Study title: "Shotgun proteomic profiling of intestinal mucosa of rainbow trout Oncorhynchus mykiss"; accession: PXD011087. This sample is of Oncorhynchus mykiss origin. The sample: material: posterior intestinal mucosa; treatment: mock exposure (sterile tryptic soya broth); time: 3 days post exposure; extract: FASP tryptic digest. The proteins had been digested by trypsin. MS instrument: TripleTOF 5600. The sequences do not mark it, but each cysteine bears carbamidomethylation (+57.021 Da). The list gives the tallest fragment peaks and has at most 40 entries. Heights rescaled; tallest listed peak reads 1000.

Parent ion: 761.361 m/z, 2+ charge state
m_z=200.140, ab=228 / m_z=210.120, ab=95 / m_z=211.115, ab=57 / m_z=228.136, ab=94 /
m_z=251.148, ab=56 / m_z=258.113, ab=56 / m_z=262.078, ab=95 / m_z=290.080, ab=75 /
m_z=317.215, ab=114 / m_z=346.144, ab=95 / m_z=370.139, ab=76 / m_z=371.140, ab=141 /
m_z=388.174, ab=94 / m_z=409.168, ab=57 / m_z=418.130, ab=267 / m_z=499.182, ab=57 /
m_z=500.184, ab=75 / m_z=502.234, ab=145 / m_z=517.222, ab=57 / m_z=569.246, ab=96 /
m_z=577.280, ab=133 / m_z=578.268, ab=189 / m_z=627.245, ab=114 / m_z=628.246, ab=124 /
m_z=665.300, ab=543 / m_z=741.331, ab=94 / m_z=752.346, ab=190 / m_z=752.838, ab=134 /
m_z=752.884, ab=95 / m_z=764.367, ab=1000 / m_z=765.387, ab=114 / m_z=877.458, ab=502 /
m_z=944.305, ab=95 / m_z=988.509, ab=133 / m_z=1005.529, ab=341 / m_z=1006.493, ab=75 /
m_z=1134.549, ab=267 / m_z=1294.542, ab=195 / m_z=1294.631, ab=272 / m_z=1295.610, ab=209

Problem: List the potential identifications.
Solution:
  QVCEQIVSGQMSR: 99%

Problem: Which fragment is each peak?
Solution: 200.140: a(2); 210.120: b(2)-18; 228.136: b(2); 290.080: int. CE; 371.140: b(3)-17; 500.184: b(4)-17; 578.268: y(5); 627.245: b(5)-18; 665.300: y(6); 752.346: precursor-18^2; 752.838: precursor-17^2; 764.367: y(7); 877.458: y(8); 1134.549: y(10)

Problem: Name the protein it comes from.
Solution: Collagen alpha-1(XII) chain (GSONMT00037821001, A0A060WWL0), residues 1625 to 1637.

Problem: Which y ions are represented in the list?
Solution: y5, y6, y7, y8 and y10.

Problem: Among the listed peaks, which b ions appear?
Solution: b2.

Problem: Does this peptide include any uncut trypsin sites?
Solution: No site was missed.